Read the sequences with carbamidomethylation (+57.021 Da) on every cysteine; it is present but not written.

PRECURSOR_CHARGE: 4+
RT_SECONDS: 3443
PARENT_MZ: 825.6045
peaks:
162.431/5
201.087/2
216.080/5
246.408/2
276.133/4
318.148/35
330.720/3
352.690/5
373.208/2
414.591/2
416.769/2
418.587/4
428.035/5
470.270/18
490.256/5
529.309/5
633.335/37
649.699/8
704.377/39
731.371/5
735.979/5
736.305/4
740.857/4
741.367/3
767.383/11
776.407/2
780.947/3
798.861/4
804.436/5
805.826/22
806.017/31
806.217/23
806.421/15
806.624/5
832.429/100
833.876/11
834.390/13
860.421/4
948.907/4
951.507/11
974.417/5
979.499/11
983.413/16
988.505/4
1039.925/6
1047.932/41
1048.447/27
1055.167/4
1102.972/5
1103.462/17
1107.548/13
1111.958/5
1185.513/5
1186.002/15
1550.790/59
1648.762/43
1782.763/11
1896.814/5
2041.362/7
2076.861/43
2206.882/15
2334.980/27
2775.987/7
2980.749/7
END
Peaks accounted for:
373.208 → y3 +PEK
529.309 → y4 +R
731.371 → y6 +SD
860.421 → y7 +E
988.505 → y8 +K
740.857 → y12^2+
833.876 → y14^2+ +AD
1896.814 → y16 +DD
948.907 → y16^2+
1048.447 → y26^3+
470.270 → b4
633.335 → b5 +Y
704.377 → b6 +A
352.690 → b6^2+
832.429 → b7 +Q
979.499 → b8 +F
490.256 → b8^2+
1107.548 → b9 +Q
1648.762 → y14-H2O
983.413 → y17-H3PO4^2+
1047.932 → y18-H3PO4^2+
1111.958 → y19-H3PO4^2+
1185.513 → y20-H3PO4^2+
804.436 → a7
951.507 → a8
276.133 → int. QF
Possible identities:
#1 RVVDYAQFQES[+79.9663]DDADEEYAKESDRPEK, 0.99
PTMs: phosphorylation on S11 | Theoretical neutral mass: 3298.3939 Da | Mass error: -1.5 ppm | Matched intensity: 49% | From protein: Nuclear ubiquitous casein and cyclin-dependent kinase substrate 1-like isoform X1 (LOC113069099, A0A6P6MN82) | Observed mass: 3298.389 Da

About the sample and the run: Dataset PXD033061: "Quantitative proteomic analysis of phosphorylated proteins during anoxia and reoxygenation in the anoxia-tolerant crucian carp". Species of origin: Carassius carassius. The sample: material: brain; extract: phosphopeptides (TiO2 enrichment). The enzyme used for digestion was trypsin. Tandem mass spectra were obtained on Q Exactive.